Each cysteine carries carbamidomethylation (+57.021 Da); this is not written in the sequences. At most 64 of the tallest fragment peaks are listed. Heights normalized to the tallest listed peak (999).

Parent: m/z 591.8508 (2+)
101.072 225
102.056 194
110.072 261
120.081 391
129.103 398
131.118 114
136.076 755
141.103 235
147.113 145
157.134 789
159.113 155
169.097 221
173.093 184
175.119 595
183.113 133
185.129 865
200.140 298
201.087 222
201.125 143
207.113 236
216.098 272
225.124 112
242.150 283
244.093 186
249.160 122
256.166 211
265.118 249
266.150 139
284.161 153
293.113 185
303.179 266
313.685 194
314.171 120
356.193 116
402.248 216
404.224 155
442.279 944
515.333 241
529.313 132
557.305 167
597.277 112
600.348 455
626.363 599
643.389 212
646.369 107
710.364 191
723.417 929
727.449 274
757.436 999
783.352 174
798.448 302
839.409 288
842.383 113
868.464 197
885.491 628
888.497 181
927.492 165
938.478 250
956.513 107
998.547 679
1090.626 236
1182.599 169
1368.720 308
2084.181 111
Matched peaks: 757.436 is y6 | 185.129 is b2 | 157.134 is a2 | 885.491 is y7 | 626.363 is y5-NH3 | 175.119 is y1 | 303.179 is y2 | 515.333 is y4 | 101.072 is immonium Q | 402.248 is y3 | 643.389 is y5 | 868.464 is y7-NH3 | 313.685 is y5-NH3²⁺ | 356.193 is int(LQN)
Hits:
1. LALQNQLVQR 99%
PTMs: none | Formula: C51H91N17O15 | Theoretical neutral mass: 1181.6881 Da | Mass error: -0.9 ppm | Protein: Endosomal trafficking protein RME-8, putative (Tb06.2N9.230, Q584Z0) | Residues: 2119-2128 | Protein's organism: Trypanosoma brucei | Residues the ladder does not order: L1-A2

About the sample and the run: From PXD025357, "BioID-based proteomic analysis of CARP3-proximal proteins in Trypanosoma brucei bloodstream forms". Sample from Trypanosoma brucei. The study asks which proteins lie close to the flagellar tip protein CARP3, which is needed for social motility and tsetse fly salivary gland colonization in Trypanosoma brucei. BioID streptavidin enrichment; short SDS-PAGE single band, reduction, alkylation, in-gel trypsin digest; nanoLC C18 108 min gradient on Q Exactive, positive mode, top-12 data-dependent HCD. Conditions of this sample: material: cells; time: bloodstream form. Protease: trypsin. The instrument was Q Exactive. Where isotope peaks gave a fragment's charge, it was converted to its singly charged m/z.